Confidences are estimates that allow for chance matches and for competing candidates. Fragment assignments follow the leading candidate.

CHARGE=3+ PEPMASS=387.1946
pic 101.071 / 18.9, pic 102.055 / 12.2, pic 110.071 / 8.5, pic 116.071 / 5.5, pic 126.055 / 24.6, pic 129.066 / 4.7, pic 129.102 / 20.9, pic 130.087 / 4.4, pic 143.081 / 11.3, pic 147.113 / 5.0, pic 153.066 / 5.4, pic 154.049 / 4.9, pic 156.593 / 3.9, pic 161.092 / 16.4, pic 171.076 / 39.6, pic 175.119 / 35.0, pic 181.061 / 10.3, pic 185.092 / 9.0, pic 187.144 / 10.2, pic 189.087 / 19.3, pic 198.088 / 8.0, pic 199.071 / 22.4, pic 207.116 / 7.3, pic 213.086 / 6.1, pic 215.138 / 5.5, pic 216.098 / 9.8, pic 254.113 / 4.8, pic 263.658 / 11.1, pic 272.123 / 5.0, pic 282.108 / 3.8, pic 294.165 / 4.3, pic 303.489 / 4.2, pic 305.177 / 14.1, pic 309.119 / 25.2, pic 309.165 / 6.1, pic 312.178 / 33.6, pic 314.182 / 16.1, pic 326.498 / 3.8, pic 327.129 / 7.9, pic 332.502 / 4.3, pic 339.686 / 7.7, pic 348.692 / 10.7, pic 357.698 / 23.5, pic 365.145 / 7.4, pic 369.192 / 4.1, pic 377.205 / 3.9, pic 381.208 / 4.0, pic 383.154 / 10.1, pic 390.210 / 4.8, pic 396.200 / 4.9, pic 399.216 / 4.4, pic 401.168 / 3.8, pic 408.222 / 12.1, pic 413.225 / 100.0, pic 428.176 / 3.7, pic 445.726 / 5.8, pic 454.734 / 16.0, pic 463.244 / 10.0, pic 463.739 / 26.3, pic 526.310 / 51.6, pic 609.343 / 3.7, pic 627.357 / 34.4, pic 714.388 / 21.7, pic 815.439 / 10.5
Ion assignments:
175.12 y1
312.18 y2
156.59 y2^2
413.23 y3
207.12 y3^2
526.31 y4
263.66 y4^2
627.36 y5
314.18 y5^2
714.39 y6
357.70 y6^2
815.44 y7
408.22 y7^2
294.17 y2-18
396.20 y3-17
609.34 y5-18
305.18 y5-18^2
348.69 y6-18^2
399.22 y7-18^2
463.24 y8-18^2
463.74 y8-17^2
199.07 b2-18
327.13 b3-18
428.18 b4-18
102.06 a1
189.09 a2
187.14 internal-TL-28
198.09 internal-SQ-18
215.14 internal-TL
216.10 internal-SQ
101.07 immonium Q
110.07 immonium H
Putative peptide: ESQTSTLTHR
Match confidence: very high
Lower-ranked matches: none in contention
Chemical formula: C46H78N16O19
Matched intensity: 66%
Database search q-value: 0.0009
Precursor neutral mass: 1158.562 Da
Residues whose order the peaks leave open: E1-Q3

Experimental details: Sample details: run type: standard; material: synthetic tryptic peptide pool. The instrument in this experiment was Orbitrap Fusion ETD; ions were fragmented by HCD. Origin: chemical peptide synthesis.